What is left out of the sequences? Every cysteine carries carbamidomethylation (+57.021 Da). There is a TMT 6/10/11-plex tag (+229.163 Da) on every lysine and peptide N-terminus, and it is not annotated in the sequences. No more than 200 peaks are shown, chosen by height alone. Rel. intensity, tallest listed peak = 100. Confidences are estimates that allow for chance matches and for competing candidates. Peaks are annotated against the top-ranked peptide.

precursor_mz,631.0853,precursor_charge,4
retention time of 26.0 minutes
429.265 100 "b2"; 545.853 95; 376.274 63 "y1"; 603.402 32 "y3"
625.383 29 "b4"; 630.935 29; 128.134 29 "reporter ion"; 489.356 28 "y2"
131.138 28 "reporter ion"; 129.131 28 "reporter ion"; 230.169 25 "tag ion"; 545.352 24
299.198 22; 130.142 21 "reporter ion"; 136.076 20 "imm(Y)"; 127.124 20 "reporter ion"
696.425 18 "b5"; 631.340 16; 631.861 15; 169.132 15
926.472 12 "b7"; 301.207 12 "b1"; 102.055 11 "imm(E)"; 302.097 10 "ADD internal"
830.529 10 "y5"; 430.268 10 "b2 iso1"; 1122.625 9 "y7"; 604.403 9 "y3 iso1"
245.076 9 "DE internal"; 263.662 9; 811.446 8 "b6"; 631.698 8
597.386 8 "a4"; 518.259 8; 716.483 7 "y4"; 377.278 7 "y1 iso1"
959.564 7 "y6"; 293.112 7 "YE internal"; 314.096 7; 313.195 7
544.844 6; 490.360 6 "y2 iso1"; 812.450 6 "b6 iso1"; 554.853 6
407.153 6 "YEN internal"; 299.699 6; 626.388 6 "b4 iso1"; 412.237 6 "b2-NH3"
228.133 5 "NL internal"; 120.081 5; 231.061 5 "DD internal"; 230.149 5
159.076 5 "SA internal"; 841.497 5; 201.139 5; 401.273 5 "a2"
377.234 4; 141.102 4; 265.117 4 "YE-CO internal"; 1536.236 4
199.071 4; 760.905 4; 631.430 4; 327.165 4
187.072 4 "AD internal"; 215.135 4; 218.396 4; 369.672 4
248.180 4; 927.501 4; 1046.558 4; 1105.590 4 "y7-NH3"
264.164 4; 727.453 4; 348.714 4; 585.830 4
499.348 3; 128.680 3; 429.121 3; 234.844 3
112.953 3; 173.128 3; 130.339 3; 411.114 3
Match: AQPVADDESASVYENLNIK [99%]
Modified residues: only the fixed ones
Theoretical neutral mass: 2520.3113 Da
Share of listed intensity explained: 62%
Bond coverage: 13 of 18
Source protein: Tyrosine-protein phosphatase non-receptor type (LOC419429, A0A8V0ZLS3)
Species: Gallus gallus
Neutral mass: 2520.312 Da
Order not shown by the fragments: P3-V4, E8-V12

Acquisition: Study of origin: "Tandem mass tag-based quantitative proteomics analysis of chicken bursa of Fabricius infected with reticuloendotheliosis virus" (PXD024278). Taxon: Gallus gallus. The study examines how reticuloendotheliosis virus infection changes the proteome of the chicken bursa of Fabricius over time. Uninfected control chickens were compared with chickens 7, 14, 21 and 28 days after intraperitoneal infection, three chickens per group, using TMT labelling with all groups pooled in each multiplexed set. The sample: strain: specific-pathogen-free chicken; material: bursa of Fabricius; fraction: 5. Digestion protease: trypsin. Instrument used: Q Exactive Plus. Fragmentation used: HCD.